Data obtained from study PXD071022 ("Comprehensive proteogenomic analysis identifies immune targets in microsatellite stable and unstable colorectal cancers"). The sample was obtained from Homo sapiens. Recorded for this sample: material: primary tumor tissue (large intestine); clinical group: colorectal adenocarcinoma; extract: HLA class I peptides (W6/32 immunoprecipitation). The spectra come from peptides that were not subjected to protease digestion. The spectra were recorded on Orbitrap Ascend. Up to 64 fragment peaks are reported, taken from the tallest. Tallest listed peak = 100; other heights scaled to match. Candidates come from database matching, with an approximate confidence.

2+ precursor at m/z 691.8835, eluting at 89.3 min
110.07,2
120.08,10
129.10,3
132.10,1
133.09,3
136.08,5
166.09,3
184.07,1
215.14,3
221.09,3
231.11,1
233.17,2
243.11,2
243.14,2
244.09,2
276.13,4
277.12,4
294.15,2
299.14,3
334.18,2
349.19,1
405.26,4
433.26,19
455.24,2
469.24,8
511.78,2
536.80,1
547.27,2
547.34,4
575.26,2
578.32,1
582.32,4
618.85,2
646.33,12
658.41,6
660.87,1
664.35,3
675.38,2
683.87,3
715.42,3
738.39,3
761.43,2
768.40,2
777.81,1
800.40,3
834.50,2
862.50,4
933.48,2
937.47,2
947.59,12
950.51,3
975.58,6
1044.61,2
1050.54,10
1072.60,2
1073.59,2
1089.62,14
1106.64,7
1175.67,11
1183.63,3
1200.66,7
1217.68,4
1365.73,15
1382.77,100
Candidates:
- RYLPKGFLNQF, confident, 99%
Mods: none | Molecular formula: C67H99N17O15 | Theoretical neutral mass: 1381.7507 Da | Precursor error: +1.3 ppm | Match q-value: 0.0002 | Protein's organism: Homo sapiens | Observed mass: 1381.752 Da | Order not fixed by the main ion series: R1-L3, P4-K5
Ions assigned:
1382.77: p
433.26: b3
1089.62: b9
947.59: a8
120.08: imm. F
1200.66: b10-NH3
975.58: b8
658.41: b5
136.08: imm. Y
405.26: a3
276.13: y2-H2O
1217.68: b10
277.12: y2-NH3
862.50: b7
950.51: y8
715.42: b6
166.09: y1
1072.60: b9-NH3
834.50: a7
294.15: y2
933.48: y8-NH3
536.80: b9-NH3++